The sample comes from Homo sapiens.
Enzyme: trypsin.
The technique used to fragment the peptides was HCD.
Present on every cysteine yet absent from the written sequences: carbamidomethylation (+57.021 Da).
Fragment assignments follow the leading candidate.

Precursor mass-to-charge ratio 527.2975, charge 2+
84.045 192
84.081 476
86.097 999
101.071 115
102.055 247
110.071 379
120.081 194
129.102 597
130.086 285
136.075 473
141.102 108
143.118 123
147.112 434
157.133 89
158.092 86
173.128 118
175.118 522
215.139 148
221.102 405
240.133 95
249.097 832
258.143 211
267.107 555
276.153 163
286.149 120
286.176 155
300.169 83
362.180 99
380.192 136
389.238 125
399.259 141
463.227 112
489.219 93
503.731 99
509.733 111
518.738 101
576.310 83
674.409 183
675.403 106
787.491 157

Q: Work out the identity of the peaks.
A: {"147.112": "y1", "276.153": "y2", "389.238": "y3", "674.409": "y6", "787.491": "y7", "267.107": "b2", "380.192": "b3", "129.102": "y1-H2O", "130.086": "y1-NH3", "258.143": "y2-H2O", "249.097": "b2-H2O", "362.180": "b3-H2O", "463.227": "b4-H2O", "576.310": "b5-H2O", "102.055": "a1", "215.139": "internal IT", "286.176": "internal TLA", "399.259": "internal ITLA", "84.045": "immonium E-H2O", "84.081": "immonium K-NH3", "86.097": "immonium L/I", "110.071": "immonium H"}

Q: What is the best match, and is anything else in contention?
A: {"Q[+0.9840]HITLALEK": "confident"}

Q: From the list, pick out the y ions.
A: y1, y2, y3, y6 and y7.

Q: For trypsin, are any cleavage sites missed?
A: Zero.

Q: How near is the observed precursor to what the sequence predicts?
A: Theoretical m/z = 527.3006, thus error = -5.8 ppm.